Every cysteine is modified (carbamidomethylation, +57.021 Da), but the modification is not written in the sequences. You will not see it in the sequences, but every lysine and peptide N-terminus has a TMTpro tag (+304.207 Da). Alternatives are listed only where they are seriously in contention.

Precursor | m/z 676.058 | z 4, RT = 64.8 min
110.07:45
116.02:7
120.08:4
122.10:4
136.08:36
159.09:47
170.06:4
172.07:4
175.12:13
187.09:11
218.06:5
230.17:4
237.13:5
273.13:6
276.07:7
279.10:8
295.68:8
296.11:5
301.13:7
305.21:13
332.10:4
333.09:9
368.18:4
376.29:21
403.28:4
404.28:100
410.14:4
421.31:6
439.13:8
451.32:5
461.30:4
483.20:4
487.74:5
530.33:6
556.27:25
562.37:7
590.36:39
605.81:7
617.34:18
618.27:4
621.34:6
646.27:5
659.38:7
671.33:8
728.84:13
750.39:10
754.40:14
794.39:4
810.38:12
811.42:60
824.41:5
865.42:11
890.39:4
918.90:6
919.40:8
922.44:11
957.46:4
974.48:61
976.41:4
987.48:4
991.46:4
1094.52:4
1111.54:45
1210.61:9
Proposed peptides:
1. VWCDGCYDMVHYGHSNQLR, probability 0.99
PTMs: only the fixed ones
Calculated mass: 2700.1956 Da
Bonds covered: 15 of 18
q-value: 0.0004
Order taken from the database: S15-L18
What each peak is: 110.07 = immonium H; 136.08 = immonium Y; 159.09 = immonium W; 175.12 = y1; 218.06 = internal GC; 237.13 = internal VH; 273.13 = internal HY-CO; 276.07 = internal CD; 279.10 = internal YD; 301.13 = internal HY; 305.21 = whole tag; 333.09 = internal CDG; 368.18 = internal MVH; 376.29 = a1; 404.28 = b1; 410.14 = internal YDM; 439.13 = internal CYD; 483.20 = internal DMVH; 487.74 = y8²⁺; 556.27 = y9²⁺; 562.37 = a2; 590.36 = b2; 605.81 = y10²⁺; 617.34 = y5; 671.33 = y11²⁺; 728.84 = y12²⁺; 750.39 = b3; 754.40 = y6; 794.39 = y7-NH3; 810.38 = y13²⁺; 811.42 = y7; 865.42 = b4; 890.39 = y14²⁺; 918.90 = y15²⁺; 919.40 = y15²⁺ 13C; 922.44 = b5; 957.46 = y8-NH3; 974.48 = y8; 976.41 = y16²⁺; 1094.52 = y9-NH3; 1111.54 = y9; 1210.61 = y10

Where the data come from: The study covers Acyrthosiphon pisum and Mus musculus. Conditions of this sample: material: tissue membrane protein fraction (pooled TMT mix of six tissues); tmt channels: kidney, heart, brain, liver, brown adipose tissue, white adipose tissue (2 replicates each), tissue mixture; extract: SDC-ACE enriched de-palmitoylated peptides; method: TMTpro labelling, high pH RP fractionation, Orbitrap Exploris 480, HCD; fraction: high pH fraction 04. Protein digestion was performed with trypsin. Frag. method: HCD.